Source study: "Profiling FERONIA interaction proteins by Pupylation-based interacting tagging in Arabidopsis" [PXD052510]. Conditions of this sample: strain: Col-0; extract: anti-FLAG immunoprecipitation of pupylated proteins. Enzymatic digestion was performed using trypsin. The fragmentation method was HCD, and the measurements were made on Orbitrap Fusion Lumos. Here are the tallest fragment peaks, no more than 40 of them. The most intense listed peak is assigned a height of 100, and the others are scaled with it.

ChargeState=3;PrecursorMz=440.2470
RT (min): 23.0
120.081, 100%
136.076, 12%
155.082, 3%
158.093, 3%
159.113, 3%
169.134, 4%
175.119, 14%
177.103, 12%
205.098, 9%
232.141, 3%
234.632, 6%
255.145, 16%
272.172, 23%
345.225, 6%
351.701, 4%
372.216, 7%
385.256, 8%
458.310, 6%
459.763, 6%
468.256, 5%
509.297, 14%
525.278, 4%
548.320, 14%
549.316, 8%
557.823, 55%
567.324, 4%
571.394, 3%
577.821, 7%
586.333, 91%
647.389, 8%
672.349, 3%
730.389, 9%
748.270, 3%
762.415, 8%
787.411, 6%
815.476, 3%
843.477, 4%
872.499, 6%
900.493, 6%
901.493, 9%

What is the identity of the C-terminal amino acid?
R, that is, arginine.

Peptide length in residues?
11 residues in total.

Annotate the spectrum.
y1 +R = 175.119 | y2 +P = 272.172 | y3 +I = 385.256 | y4 +Y = 548.320 | y5 +V = 647.389 | y6 +D = 762.415 | y7 2+ +R = 459.763 | y8 2+ +V = 509.297 | y9 2+ +P = 557.823 | y9 3+ = 372.216 | y10 2+ +G = 586.333 | b2 +FG = 205.098 | b6 = 672.349 | y1-NH3 = 158.093 | y2-NH3 = 255.145 | y7-NH3 = 901.493 | y10-NH3 2+ = 577.821 | a2 = 177.103 | internal-GP = 155.082 | internal-PVRD = 468.256 | internal-PVRDV = 567.324 | internal-PVRDVY = 730.389 | imm(F) = 120.081 | imm(Y) = 136.076

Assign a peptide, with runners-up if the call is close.
FGPVRDVYIPR
Match confidence: 99%
Close rivals: none